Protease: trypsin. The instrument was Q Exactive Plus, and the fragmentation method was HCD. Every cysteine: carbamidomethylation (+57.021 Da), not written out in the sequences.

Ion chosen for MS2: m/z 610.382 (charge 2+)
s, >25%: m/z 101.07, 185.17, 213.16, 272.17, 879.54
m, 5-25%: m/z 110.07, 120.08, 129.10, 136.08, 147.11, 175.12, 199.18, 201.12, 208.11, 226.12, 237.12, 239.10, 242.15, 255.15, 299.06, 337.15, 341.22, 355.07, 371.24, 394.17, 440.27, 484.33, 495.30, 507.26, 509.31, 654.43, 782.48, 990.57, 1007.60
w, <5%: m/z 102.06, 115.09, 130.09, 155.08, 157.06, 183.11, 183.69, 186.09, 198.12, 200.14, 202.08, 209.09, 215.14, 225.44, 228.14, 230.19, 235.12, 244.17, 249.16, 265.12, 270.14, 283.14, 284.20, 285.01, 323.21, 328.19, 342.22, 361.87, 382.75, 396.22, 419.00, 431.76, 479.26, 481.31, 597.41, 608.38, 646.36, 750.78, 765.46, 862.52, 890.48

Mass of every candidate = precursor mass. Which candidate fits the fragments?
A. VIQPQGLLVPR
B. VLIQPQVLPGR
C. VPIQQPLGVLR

A, peptide VIQPQGLLVPR. Number of matched b and y ions: 12 for A, 3 for B and 3 for C.

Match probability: 0.99
Ion assignments: {"imm. Q": 101.07, "y_1": 175.12, "a_2": 185.17, "internal QG": 186.09, "internal QP-CO": 198.12, "b_2": 213.16, "internal QP": 226.12, "internal IQ": 242.15, "y_2-NH3": 255.15, "y_2": 272.17, "internal PQG": 283.14, "internal GLL": 284.20, "b_3-H2O": 323.21, "b_3": 341.22, "b_3 M+1": 342.22, "y_3": 371.24, "internal PQGL": 396.22, "y_8-NH3++": 431.76, "y_8++": 440.27, "y_4": 484.33, "internal PQGLL": 509.31, "y_5": 597.41, "internal PQGLLV": 608.38, "y_6": 654.43, "y_7-NH3": 765.46, "y_7": 782.48, "y_8-NH3": 862.52, "y_8": 879.54, "y_9-NH3": 990.57, "y_9": 1007.60}